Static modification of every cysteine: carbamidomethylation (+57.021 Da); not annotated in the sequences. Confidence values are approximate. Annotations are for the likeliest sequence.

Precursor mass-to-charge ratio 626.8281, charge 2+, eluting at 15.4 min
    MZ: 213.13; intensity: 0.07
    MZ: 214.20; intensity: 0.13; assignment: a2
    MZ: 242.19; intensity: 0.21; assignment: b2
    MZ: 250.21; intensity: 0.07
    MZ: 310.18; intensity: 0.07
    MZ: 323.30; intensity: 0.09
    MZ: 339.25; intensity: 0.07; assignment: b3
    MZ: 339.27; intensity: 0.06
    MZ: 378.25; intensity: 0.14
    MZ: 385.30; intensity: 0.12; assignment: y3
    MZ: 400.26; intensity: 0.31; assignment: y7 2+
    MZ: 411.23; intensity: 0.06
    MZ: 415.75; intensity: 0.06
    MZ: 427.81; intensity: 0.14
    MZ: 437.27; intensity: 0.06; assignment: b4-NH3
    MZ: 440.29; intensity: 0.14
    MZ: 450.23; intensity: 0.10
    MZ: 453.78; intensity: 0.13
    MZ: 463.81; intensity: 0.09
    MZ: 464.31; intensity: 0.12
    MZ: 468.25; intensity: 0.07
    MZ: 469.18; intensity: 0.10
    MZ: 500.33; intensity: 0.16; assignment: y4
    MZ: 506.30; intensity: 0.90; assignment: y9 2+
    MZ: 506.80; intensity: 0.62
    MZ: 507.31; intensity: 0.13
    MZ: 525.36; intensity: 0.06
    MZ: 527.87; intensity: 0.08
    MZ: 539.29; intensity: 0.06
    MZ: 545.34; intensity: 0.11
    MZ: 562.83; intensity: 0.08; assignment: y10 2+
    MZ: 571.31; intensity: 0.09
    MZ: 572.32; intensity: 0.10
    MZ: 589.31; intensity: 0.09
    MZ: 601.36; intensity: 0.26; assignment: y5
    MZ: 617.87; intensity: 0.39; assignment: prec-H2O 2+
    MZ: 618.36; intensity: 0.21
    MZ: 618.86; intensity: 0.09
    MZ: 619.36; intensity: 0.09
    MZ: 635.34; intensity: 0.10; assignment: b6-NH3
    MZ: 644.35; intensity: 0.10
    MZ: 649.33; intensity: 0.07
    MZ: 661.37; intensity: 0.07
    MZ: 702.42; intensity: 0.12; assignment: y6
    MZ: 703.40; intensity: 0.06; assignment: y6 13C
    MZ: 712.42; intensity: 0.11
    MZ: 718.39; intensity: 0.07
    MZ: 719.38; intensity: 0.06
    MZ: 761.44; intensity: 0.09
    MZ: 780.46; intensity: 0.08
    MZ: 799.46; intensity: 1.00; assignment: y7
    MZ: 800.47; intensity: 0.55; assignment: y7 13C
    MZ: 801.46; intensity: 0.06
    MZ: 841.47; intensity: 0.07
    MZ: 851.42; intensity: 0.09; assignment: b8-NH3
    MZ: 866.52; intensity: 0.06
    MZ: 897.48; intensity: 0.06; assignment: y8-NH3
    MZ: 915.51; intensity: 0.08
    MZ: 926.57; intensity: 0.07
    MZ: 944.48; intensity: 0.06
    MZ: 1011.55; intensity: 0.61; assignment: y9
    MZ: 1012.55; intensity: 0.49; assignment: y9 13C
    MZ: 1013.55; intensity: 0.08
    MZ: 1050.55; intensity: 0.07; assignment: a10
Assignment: QLPDPTTDLPR [99%]
Modified residues: none | Chemical formula: C54H89N15O19 | Precursor error: -3.4 ppm | Bonds covered: 8 of 10 | Protein's organism: Saccharomyces cerevisiae | Precursor neutral mass: 1251.642 Da | Termini: one end was not made by the enzyme | Order not shown by the fragments: L9-R11

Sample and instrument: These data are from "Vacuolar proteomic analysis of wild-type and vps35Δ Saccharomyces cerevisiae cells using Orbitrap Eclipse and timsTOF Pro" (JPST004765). The sample comes from Saccharomyces cerevisiae. The sample: strain: BY4741; material: isolated vacuoles; genotype: vps35 deletion; time: stationary phase. Proteolysis was carried out with trypsin. Low-resolution MS/MS; allow 0.5 m/z on fragment masses.